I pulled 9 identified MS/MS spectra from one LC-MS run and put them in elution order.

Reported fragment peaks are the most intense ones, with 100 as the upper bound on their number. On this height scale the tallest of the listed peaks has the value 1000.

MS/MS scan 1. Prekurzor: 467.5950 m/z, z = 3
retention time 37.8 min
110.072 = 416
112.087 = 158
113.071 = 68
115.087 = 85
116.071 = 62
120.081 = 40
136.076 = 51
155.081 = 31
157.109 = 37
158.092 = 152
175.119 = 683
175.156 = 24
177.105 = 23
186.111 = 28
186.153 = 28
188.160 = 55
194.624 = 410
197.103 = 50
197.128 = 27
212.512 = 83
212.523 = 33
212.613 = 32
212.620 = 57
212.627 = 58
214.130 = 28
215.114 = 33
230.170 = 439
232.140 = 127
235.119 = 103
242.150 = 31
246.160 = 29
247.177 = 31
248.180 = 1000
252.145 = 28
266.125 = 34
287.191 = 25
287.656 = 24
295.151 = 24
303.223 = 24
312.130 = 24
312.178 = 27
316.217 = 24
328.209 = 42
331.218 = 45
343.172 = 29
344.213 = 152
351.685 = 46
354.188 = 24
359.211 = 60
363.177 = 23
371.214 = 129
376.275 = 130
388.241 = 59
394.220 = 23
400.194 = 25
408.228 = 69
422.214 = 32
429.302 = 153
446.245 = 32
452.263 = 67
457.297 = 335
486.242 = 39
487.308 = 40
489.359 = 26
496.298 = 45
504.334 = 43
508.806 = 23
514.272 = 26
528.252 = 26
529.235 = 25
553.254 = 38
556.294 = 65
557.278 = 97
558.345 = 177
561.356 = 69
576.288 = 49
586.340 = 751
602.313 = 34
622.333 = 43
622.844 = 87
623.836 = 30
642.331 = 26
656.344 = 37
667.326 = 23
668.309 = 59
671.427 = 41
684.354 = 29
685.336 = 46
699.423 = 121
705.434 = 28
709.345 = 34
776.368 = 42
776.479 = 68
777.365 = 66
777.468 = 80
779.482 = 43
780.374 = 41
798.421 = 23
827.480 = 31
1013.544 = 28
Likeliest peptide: (tmt)-GGLELQADGRR
Conf.: 99%
Precursor error: -7.3 ppm; From protein: Obscurin (OBSCN, A0A9L0SKN7); Measured neutral mass: 1399.763 Da
What each peak is:
* 112.087 = R-NH3 immonium
* 157.109 = y1-H2O
* 158.092 = y1-NH3
* 175.119 = y1
* 186.111 = y3-NH3++
* 194.624 = y3++
* 214.130 = int GR
* 230.170 = cleaved tag
* 242.150 = int LQ
* 287.191 = b1
* 287.656 = y5++
* 316.217 = a2
* 331.218 = y2
* 343.172 = y6-NH3++
* 344.213 = b2
* 351.685 = y6++
* 371.214 = y3-NH3
* 388.241 = y3
* 400.194 = int ADGR
* 408.228 = y7++
* 429.302 = a3
* 457.297 = b3
* 486.242 = y4-NH3
* 556.294 = y5-H2O
* 557.278 = y5-NH3
* 558.345 = a4
* 586.340 = b4
* 671.427 = a5
* 684.354 = y6-H2O
* 685.336 = y6-NH3
* 699.423 = b5
* 798.421 = y7-NH3
* 827.480 = b6
* 1013.544 = b8

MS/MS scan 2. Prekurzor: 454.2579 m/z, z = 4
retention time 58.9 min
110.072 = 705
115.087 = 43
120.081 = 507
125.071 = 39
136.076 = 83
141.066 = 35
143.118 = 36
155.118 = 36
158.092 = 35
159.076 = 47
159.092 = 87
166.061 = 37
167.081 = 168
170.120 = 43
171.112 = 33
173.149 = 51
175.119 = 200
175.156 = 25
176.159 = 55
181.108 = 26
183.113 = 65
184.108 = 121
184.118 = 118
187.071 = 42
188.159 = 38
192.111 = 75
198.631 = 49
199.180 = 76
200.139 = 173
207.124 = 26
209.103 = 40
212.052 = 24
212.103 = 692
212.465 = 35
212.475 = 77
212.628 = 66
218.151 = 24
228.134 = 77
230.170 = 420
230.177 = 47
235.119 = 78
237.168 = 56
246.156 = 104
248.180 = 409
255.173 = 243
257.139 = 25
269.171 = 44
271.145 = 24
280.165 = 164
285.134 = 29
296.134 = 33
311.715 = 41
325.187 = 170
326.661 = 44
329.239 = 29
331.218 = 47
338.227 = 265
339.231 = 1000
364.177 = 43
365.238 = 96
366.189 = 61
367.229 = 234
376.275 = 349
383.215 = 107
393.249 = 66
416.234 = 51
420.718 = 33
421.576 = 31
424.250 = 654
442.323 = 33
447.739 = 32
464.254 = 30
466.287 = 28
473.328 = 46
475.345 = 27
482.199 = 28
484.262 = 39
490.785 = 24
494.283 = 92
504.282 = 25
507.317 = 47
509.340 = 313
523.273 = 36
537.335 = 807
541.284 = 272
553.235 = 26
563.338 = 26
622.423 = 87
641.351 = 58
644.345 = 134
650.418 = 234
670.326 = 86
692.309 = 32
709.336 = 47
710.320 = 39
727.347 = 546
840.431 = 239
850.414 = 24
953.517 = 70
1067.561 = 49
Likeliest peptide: (tmt)-HGLIPNLLGEGTHAR
Conf.: 99%
Precursor error: -7.5 ppm; From protein: Glycogen debranching enzyme (AGL, A8BQB4); Measured neutral mass: 1813.002 Da
What each peak is:
* 110.072 = H immonium
* 141.066 = int GT-H2O
* 143.118 = int GL-CO
* 158.092 = y1-NH3
* 159.076 = int GT
* 171.112 = int GL
* 175.119 = y1
* 181.108 = int HA-CO
* 184.108 = int PN-CO
* 184.118 = b1++
* 187.071 = int GE
* 192.111 = y3++
* 200.139 = int NL-CO
* 209.103 = int HA
* 212.103 = int PN
* 212.628 = b2++
* 228.134 = int NL
* 230.170 = cleaved tag
* 246.156 = y2
* 269.171 = b3++
* 271.145 = y5++
* 296.134 = int GTH
* 325.187 = int IPN
* 326.661 = y6-H2O++
* 339.231 = a1
* 364.177 = y7++
* 366.189 = y3-NH3
* 367.229 = b1
* 383.215 = y3
* 420.718 = y8++
* 424.250 = b2
* 484.262 = y4
* 509.340 = a3
* 523.273 = y5-H2O
* 537.335 = b3
* 541.284 = y5
* 622.423 = a4
* 650.418 = b4
* 670.326 = y6
* 709.336 = y7-H2O
* 710.320 = y7-NH3
* 727.347 = y7
* 840.431 = y8
* 953.517 = y9
* 1067.561 = y10

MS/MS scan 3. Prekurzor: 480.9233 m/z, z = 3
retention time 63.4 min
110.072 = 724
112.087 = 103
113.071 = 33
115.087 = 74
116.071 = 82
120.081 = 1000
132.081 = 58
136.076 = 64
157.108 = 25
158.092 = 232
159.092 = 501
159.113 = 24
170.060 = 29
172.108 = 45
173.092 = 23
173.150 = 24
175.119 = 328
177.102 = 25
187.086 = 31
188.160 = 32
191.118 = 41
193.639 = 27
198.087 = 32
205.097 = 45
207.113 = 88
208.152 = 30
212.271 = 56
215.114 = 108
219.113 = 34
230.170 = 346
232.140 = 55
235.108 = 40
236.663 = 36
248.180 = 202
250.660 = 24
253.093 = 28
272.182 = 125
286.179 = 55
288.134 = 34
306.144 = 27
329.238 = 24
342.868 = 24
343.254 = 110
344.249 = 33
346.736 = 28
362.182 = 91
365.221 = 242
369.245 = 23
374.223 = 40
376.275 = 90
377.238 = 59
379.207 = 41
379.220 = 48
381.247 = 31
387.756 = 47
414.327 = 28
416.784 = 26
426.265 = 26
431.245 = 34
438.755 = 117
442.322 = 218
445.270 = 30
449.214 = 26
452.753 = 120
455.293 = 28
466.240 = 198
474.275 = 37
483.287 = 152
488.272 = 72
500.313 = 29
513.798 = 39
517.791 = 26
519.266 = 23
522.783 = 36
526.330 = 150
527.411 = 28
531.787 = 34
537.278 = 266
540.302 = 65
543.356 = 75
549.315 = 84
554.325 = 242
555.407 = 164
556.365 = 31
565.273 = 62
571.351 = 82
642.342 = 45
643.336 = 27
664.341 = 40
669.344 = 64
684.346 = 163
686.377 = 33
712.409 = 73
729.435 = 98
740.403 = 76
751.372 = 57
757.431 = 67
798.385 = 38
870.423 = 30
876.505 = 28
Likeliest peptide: (tmt)-RGGAWFASFGR
Conf.: 99%
Precursor error: -10.0 ppm; From protein: NADH dehydrogenase [ubiquinone] flavoprotein 1, mitochondrial (NDUFV1, A0A9L0R3F8); Measured neutral mass: 1439.748 Da
What each peak is:
* 112.087 = R-NH3 immonium
* 120.081 = F immonium
* 157.108 = y1-H2O
* 158.092 = y1-NH3
* 159.092 = W immonium
* 175.119 = y1
* 177.102 = int FG-CO
* 191.118 = int FA-CO
* 193.639 = b1++
* 205.097 = int FG
* 207.113 = int SF-CO
* 215.114 = y2-NH3
* 219.113 = int FA
* 230.170 = cleaved tag
* 232.140 = y2
* 235.108 = int SF
* 250.660 = b3++
* 286.179 = b4++
* 288.134 = int FAS-H2O
* 306.144 = int FAS
* 362.182 = y3-NH3
* 379.207 = y3
* 379.220 = b5++
* 426.265 = b2-NH3
* 449.214 = y4-NH3
* 452.753 = b6++
* 466.240 = y4
* 483.287 = b3-NH3
* 488.272 = b7++
* 500.313 = b3
* 519.266 = y5-H2O
* 522.783 = b8-H2O++
* 531.787 = b8++
* 537.278 = y5
* 543.356 = a4
* 554.325 = b4-NH3
* 571.351 = b4
* 684.346 = y6
* 729.435 = a5
* 740.403 = b5-NH3
* 757.431 = b5
* 870.423 = y7

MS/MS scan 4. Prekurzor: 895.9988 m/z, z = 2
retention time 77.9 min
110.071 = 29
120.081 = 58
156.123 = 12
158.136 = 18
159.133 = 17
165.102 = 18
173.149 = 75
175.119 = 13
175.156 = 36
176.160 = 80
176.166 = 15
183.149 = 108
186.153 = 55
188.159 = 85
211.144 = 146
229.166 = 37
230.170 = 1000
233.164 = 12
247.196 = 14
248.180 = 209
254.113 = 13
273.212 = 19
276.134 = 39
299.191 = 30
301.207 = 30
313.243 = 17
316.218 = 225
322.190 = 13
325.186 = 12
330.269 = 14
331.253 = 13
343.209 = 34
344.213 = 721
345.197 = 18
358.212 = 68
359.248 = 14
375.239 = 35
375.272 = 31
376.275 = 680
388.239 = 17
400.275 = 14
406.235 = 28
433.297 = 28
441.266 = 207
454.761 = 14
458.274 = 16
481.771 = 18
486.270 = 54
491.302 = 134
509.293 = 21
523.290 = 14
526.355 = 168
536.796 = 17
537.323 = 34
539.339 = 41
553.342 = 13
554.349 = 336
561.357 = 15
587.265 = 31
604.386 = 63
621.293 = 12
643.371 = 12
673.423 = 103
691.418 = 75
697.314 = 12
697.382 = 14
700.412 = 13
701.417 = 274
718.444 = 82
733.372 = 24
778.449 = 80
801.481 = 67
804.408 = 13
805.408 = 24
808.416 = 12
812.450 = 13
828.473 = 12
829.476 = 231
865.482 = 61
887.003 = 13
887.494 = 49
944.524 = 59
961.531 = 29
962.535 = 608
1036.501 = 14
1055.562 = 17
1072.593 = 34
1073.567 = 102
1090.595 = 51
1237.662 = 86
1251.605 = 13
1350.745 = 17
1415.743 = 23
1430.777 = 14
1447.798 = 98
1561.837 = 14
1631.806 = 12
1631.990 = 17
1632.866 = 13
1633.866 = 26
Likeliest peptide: (tmt)-NPLFQPSSSLDK(tmt)
Conf.: 99%
Precursor error: -8.3 ppm; Measured neutral mass: 1789.983 Da
What each peak is:
* 120.081 = F immonium
* 183.149 = int PL-CO
* 211.144 = int PL
* 230.170 = cleaved tag
* 276.134 = int FQ
* 316.218 = a1
* 344.213 = b1
* 358.212 = int PLF
* 359.248 = y1-NH3
* 376.275 = y1
* 441.266 = b2
* 481.771 = y7++
* 486.270 = int PLFQ
* 491.302 = y2
* 526.355 = a3
* 536.796 = y8-H2O++
* 537.323 = b3-NH3
* 554.349 = b3
* 587.265 = int PSSSLD
* 604.386 = y3
* 673.423 = a4
* 691.418 = y4
* 701.417 = b4
* 778.449 = y5
* 801.481 = a5
* 812.450 = b5-NH3
* 829.476 = b5
* 865.482 = y6
* 887.003 = precursor-H2O++
* 887.494 = precursor-NH3++
* 944.524 = y7-H2O
* 962.535 = y7
* 1073.567 = y8-NH3
* 1090.595 = y8
* 1237.662 = y9
* 1350.745 = y10
* 1415.743 = b11
* 1430.777 = y11-NH3
* 1447.798 = y11

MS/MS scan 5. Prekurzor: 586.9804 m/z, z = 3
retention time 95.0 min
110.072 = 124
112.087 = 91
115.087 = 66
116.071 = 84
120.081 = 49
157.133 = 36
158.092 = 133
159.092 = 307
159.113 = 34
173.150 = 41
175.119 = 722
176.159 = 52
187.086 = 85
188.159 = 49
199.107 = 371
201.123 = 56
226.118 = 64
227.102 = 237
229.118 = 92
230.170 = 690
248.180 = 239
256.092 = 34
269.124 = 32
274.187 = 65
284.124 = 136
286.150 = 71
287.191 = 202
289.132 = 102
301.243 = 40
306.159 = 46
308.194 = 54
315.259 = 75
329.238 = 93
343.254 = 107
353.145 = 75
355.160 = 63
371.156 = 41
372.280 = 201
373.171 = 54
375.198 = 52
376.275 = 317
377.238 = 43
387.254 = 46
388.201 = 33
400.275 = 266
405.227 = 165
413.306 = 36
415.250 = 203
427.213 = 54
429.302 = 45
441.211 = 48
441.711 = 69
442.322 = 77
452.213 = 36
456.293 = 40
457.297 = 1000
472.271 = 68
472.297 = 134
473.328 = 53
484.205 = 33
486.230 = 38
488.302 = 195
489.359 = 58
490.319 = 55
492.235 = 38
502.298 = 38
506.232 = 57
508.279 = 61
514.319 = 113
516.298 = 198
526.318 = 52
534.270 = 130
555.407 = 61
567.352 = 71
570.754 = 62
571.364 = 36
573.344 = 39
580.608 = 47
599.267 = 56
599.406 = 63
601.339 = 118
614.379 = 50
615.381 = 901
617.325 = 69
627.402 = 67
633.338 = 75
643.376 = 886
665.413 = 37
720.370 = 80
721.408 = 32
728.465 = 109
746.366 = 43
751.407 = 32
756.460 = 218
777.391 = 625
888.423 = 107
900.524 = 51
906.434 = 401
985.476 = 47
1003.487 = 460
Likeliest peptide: (tmt)-GIGWLPEGSVEVMR
Conf.: 99%
Precursor error: -8.2 ppm; From protein: Nebulin (NEB, F6U1P4); Measured neutral mass: 1757.919 Da
What each peak is:
* 112.087 = R-NH3 immonium
* 158.092 = y1-NH3
* 159.092 = W immonium
* 175.119 = y1
* 199.107 = int PE-CO
* 201.123 = int VE-CO
* 227.102 = int PE
* 229.118 = int VE
* 230.170 = cleaved tag
* 284.124 = int PEG
* 287.191 = b1
* 289.132 = y2-NH3
* 306.159 = y2
* 371.156 = int PEGS
* 372.280 = a2
* 373.171 = int EGSV
* 388.201 = y3-NH3
* 400.275 = b2
* 405.227 = y3
* 429.302 = a3
* 457.297 = b3
* 534.270 = y4
* 599.267 = int PEGSVE
* 615.381 = a4
* 633.338 = y5
* 643.376 = b4
* 720.370 = y6
* 728.465 = a5
* 756.460 = b5
* 777.391 = y7
* 888.423 = y8-H2O
* 906.434 = y8
* 985.476 = y9-H2O
* 1003.487 = y9

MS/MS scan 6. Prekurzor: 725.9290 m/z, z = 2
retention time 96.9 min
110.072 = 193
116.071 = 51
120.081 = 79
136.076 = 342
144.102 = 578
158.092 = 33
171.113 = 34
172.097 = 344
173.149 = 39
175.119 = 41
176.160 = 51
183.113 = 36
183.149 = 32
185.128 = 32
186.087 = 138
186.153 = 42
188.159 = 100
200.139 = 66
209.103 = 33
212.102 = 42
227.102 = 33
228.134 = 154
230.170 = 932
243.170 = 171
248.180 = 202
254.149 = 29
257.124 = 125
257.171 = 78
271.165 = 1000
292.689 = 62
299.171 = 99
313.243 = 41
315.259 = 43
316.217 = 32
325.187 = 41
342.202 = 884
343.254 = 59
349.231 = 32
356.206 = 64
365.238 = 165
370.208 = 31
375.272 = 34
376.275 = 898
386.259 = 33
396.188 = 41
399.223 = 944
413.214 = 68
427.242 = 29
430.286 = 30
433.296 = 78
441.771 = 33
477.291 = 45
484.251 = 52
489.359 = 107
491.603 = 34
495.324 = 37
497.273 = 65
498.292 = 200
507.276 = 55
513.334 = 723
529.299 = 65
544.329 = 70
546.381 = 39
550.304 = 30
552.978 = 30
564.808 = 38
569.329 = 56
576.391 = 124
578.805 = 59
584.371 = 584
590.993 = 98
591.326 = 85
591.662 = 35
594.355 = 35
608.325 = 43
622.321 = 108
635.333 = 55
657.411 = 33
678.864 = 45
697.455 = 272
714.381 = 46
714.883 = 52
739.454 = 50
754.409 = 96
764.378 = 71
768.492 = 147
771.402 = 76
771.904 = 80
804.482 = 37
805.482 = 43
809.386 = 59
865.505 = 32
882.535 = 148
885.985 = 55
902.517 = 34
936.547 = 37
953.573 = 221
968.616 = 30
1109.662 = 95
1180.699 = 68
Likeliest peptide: (tmt)-RYYYSIK(tmt)
Conf.: 90%
Precursor error: +3.4 ppm; Measured neutral mass: 1449.843 Da
What each peak is:
* 136.076 = Y immonium
* 230.170 = cleaved tag
* 376.275 = y1
* 489.359 = y2
* 576.391 = y3
* 739.454 = y4
* 902.517 = y5

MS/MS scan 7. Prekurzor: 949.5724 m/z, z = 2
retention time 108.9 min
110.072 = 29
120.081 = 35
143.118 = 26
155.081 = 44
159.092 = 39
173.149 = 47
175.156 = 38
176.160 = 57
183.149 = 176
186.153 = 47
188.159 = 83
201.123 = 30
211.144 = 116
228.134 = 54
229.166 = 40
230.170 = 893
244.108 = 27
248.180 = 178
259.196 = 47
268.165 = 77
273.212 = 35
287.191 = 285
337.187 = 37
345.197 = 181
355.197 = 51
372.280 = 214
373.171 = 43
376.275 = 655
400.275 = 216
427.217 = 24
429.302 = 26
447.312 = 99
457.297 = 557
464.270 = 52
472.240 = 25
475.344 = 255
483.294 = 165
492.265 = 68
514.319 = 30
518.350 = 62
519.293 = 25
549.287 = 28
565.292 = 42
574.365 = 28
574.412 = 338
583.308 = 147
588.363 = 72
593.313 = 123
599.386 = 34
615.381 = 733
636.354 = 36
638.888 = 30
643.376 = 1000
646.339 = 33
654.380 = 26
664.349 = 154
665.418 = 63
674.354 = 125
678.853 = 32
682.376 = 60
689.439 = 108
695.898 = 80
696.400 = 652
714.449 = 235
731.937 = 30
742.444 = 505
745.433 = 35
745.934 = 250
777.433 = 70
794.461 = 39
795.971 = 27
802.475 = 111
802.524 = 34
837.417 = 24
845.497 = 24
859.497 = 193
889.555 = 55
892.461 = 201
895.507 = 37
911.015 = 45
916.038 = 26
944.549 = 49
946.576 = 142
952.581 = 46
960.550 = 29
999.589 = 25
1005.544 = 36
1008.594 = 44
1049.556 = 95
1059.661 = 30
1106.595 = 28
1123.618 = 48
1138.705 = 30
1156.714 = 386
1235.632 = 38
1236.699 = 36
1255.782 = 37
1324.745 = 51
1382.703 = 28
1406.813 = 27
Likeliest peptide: (tmt)-GIGWVPIGSLDVVK(tmt)
Conf.: 98%
Precursor error: -7.4 ppm; From protein: Nebulin (NEB, F6U1P4); Measured neutral mass: 1897.130 Da
What each peak is:
* 159.092 = W immonium
* 183.149 = int PI-CO
* 201.123 = int SL
* 211.144 = int PI
* 230.170 = cleaved tag
* 244.108 = int GW
* 259.196 = a1
* 268.165 = int PIG
* 287.191 = b1
* 355.197 = int PIGS
* 372.280 = a2
* 373.171 = int GSLD
* 376.275 = y1
* 400.275 = b2
* 429.302 = a3
* 457.297 = b3
* 475.344 = y2
* 574.412 = y3
* 583.308 = int PIGSLD
* 615.381 = a4
* 643.376 = b4
* 689.439 = y4
* 714.449 = a5
* 742.444 = b5
* 802.524 = y5
* 889.555 = y6
* 946.576 = y7
* 952.581 = b7
* 1059.661 = y8
* 1138.705 = y9-H2O
* 1156.714 = y9
* 1255.782 = y10
* 1324.745 = b11
Another precursor seems to contribute: (tmt)-DFTAIDLTEFAAK(tmt) (2+), giving y2 447.312, b2 492.265, y3 518.350, b3 593.313, b4 664.349, y4 665.418, b5 777.433, y5 794.461, b6 892.461, y6 895.507, b7 1005.544, y7 1008.594, b8 1106.595, y8 1123.618, b9 1235.632, y9 1236.699, b10 1382.703

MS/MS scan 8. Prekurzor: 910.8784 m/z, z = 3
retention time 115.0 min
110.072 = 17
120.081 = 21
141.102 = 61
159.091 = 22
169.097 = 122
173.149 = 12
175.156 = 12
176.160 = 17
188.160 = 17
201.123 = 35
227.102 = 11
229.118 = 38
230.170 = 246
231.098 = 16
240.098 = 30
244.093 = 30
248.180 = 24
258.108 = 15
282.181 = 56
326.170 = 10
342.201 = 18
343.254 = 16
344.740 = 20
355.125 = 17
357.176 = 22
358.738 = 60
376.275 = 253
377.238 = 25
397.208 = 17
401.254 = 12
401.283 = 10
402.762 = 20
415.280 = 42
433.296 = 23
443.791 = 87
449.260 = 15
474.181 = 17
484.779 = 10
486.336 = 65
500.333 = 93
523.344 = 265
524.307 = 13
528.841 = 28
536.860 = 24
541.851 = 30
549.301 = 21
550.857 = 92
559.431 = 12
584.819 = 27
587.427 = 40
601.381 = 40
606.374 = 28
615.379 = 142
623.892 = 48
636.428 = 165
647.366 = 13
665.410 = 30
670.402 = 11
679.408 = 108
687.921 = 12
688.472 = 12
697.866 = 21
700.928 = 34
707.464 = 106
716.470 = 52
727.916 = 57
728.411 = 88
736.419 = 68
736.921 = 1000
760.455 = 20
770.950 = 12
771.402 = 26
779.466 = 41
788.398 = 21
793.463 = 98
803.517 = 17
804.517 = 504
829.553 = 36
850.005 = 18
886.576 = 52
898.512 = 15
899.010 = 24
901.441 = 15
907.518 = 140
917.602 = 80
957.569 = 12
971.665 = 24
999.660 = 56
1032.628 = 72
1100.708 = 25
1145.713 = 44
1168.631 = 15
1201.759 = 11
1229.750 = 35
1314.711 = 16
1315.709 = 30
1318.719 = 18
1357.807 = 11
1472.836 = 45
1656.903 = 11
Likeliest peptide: (tmt)-K(tmt)ELGLTEQDIIDLPALFK(tmt)
Conf.: 99%
Precursor error: -2.0 ppm; From protein: Peptidyl arginine deiminase 2 (PADI2, F6ZCA4); Measured neutral mass: 2729.613 Da
What each peak is:
* 120.081 = F immonium
* 141.102 = int PA-CO
* 169.097 = int PA
* 201.123 = int DI-CO
* 229.118 = int DI
* 230.170 = cleaved tag
* 231.098 = int TE
* 240.098 = int EQ-H2O
* 244.093 = int QD
* 258.108 = int EQ
* 282.181 = int LPA
* 326.170 = int DLP
* 342.201 = int DII
* 357.176 = int QDI
* 358.738 = b2++
* 376.275 = y1
* 397.208 = int DLPA
* 402.762 = y5++
* 415.280 = b3++
* 443.791 = b4++
* 474.181 = int TEQD
* 500.333 = b5++
* 523.344 = y2
* 541.851 = b6-H2O++
* 550.857 = b6++
* 559.431 = a1
* 587.427 = b1
* 606.374 = b7-H2O++
* 615.379 = b7++
* 636.428 = y3
* 670.402 = b8-H2O++
* 679.408 = b8++
* 688.472 = a2
* 707.464 = y4
* 716.470 = b2
* 727.916 = b9-H2O++
* 728.411 = b9-NH3++
* 736.921 = b9++
* 793.463 = b10++
* 804.517 = y5
* 829.553 = b3
* 850.005 = b11++
* 886.576 = b4
* 898.512 = b12-H2O++
* 899.010 = b12-NH3++
* 907.518 = b12++
* 917.602 = y6
* 971.665 = a5
* 999.660 = b5
* 1032.628 = y7
* 1100.708 = b6
* 1145.713 = y8
* 1201.759 = a7
* 1229.750 = b7
* 1357.807 = b8
* 1472.836 = b9

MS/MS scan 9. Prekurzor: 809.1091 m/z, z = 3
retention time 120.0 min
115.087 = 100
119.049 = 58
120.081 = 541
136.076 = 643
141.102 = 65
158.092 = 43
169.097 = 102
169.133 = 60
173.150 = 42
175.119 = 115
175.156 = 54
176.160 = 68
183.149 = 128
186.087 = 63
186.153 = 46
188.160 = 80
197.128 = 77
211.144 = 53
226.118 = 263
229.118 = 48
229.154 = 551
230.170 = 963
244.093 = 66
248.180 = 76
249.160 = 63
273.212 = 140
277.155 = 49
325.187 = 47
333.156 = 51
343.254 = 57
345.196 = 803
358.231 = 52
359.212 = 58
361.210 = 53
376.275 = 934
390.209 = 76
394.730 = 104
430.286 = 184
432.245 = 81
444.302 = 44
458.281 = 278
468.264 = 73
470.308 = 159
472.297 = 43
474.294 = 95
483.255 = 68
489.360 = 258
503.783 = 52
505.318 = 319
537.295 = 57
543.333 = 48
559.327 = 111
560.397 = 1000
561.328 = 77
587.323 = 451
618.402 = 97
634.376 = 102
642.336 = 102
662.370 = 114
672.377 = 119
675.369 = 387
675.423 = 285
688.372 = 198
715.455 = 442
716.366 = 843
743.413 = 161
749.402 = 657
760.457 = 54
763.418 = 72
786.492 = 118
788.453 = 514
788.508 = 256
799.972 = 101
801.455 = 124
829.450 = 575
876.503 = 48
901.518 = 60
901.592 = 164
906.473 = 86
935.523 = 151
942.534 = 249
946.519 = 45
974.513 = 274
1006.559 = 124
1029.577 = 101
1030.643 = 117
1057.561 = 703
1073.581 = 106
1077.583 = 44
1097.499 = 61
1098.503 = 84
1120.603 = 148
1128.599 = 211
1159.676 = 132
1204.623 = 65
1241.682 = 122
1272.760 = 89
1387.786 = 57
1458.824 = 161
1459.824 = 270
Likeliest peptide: (tmt)-MLSNLFANYLGADAPIEK(tmt)
Conf.: 99%
Precursor error: -3.0 ppm; From protein: Myosin-7 (MYH7, Q8MJU9); Measured neutral mass: 2424.305 Da
What each peak is:
* 120.081 = F immonium
* 136.076 = Y immonium
* 230.170 = cleaved tag
* 244.093 = int GAD
* 333.156 = int FAN
* 358.231 = y4++
* 361.210 = b1
* 376.275 = y1
* 474.294 = b2
* 505.318 = y2
* 561.328 = b3
* 618.402 = y3
* 675.369 = b4
* 715.455 = y4
* 760.457 = a5
* 786.492 = y5
* 788.453 = b5
* 901.518 = y6
* 935.523 = b6
* 1006.559 = b7
* 1029.577 = y8
* 1120.603 = b8
Another precursor seems to contribute: (tmt)-DIEEIIDALK(tmt) (2+), giving b2 458.281, y2 489.360, y3 560.397, b3 587.323, y4 675.423, b4 716.366, y5 788.508, b5 829.450, y6 901.592, b6 942.534, b7 1057.561, b8 1128.599, y8 1159.676, b9 1241.682, y9 1272.760

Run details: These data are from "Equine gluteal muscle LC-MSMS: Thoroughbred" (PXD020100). Sample origin: Equus caballus. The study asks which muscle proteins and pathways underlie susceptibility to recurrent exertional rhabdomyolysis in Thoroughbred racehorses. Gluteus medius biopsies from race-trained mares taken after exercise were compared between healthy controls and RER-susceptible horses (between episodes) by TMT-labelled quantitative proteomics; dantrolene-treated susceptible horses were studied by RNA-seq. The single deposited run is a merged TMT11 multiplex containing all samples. Snap-frozen gluteus medius lysed in RIPA with protease inhibitors, FASP trypsin digestion, TMT11 labelling, fractionation, 125 min PepMap RSLC nanoLC, Q Exactive HF-X, top-20 HCD (120k MS1, 45k MS2). Recorded for this sample: strain: Thoroughbred; material: gluteus medius muscle; mixed groups: 5 RER-susceptible and 5 control horses in one TMT11 multiplex. Peptides were produced with trypsin as the protease.